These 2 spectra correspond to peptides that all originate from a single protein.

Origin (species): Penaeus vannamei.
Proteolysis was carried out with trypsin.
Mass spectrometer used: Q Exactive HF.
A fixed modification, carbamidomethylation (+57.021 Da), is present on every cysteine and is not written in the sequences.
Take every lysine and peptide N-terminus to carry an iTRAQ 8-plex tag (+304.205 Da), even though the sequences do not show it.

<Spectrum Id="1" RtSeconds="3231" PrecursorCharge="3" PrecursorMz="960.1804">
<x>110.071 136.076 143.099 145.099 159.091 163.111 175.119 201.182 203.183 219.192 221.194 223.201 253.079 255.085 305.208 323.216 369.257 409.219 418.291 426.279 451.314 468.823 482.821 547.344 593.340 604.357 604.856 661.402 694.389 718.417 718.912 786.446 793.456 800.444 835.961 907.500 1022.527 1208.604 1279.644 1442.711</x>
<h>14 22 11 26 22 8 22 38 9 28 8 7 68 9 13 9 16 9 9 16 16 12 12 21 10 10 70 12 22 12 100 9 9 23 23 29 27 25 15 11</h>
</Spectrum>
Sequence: KNIEDLDYAWDNVTALYAR
Assignment confidence: confident
Fragment ions: 136.08 -> Imm-Y, 159.09 -> Imm-W, 175.12 -> y1, 369.26 -> b1++, 409.22 -> y3, 426.28 -> b2++, 482.82 -> b3++, 547.34 -> b4++, 593.34 -> y5, 604.86 -> b5++, 661.40 -> b6++, 694.39 -> y6, 718.91 -> b7++, 793.46 -> y7, 800.44 -> b8++, 835.96 -> b9++, 907.50 -> y8, 1022.53 -> y9, 1208.60 -> y10, 1279.64 -> y11, 1442.71 -> y12

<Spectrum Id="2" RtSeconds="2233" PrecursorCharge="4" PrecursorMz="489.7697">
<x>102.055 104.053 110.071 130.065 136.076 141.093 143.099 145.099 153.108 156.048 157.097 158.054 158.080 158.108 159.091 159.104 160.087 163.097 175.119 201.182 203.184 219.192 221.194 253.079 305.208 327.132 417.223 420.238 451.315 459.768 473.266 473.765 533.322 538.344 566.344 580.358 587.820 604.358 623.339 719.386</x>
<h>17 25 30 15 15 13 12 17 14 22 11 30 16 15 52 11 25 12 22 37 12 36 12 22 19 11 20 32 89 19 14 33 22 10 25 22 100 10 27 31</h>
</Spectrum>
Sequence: REENLIDAMEK
Assignment confidence: confident
Fragment ions: 102.06 -> Imm-E, 104.05 -> Imm-M, 417.22 -> b4++, 451.32 -> y1, 473.77 -> b5++, 580.36 -> y2, 587.82 -> b7++, 623.34 -> b8++

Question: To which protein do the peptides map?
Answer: Dystonin (C7M84_001424, A0A423TTR8).